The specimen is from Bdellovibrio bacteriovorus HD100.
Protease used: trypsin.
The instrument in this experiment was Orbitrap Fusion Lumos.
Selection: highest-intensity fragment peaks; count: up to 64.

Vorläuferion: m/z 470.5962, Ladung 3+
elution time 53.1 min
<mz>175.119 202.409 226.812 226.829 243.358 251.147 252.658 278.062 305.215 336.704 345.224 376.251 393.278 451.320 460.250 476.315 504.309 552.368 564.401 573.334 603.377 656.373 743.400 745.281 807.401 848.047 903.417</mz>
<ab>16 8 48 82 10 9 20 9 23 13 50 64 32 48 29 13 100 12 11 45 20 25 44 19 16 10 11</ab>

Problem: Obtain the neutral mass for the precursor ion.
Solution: Evaluating 3 × (m/z − 1.00728) gives 1408.767 Da.

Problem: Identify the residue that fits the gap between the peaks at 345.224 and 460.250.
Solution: The spacing of 115.026 matches aspartate (D), whose residue mass is 115.027.

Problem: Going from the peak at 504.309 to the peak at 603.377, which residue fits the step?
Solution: The match is valine (V): gap 99.068, residue mass 99.068.

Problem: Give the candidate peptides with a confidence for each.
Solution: [TMTpro]-AQVSM[Oxidation]LDGIR
Confidence: almost certain, 99%
Lower-ranked matches: -

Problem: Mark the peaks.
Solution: y1 (175.12), y3 (345.22), y4 (460.25), y5 (573.33), y7 (807.40), b1 (376.25), b2 (504.31), b3 (603.38), y6-CH4SO (656.37), y7-CH4SO (743.40), a2 (476.32), cleaved tag (305.22)

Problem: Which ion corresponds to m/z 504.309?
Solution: m/z 504.309, ion b2, the first 2 residues (AQ), charge 1+.

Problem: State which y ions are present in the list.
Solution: y1, y3, y4, y5 and y7.